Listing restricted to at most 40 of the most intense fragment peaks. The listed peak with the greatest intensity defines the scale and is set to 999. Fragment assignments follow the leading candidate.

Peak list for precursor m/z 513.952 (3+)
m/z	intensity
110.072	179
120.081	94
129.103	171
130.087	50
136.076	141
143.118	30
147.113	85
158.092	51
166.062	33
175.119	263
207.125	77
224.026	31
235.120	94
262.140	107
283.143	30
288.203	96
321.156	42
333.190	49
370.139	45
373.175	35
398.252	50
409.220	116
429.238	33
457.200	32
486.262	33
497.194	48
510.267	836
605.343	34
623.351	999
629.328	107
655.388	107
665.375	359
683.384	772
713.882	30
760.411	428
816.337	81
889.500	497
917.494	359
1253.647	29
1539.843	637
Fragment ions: 110.072 = immonium H; 136.076 = immonium Y; 158.092 = y(1)-NH3; 175.119 = y(1); 207.125 = internal-PH-CO; 235.120 = internal-PH; 321.156 = y(2)-NH3; 333.190 = b(6)-H2O²⁺; 398.252 = b(3); 409.220 = y(3); 429.238 = y(7)²⁺; 510.267 = y(4); 605.343 = y(5)-H2O; 623.351 = y(5); 655.388 = a(6); 665.375 = b(6)-H2O; 683.384 = b(6); 713.882 = y(12)²⁺; 760.411 = y(6); 889.500 = a(8); 917.494 = b(8); 1539.843 = parent
Assignment: LQRPTSPHLTAYR [near certain]
Formula: C68H110N22O19
Backbone bonds with an ion: 8 of 12
Protein's organism: Verticillium dahliae
Observed mass: 1538.834 Da

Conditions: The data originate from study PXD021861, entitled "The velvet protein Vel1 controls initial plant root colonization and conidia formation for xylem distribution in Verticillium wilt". organism=Verticillium dahliae JR2. Conditions of this sample: strain: JR2; material: mycelium; medium: potato dextrose medium; time: 72 h growth; extract: GFP-Trap affinity pull-down. The protease here was trypsin. The mass spectrometer was Q Exactive HF. The software merged each recognised isotope cluster into one peak at charge 1.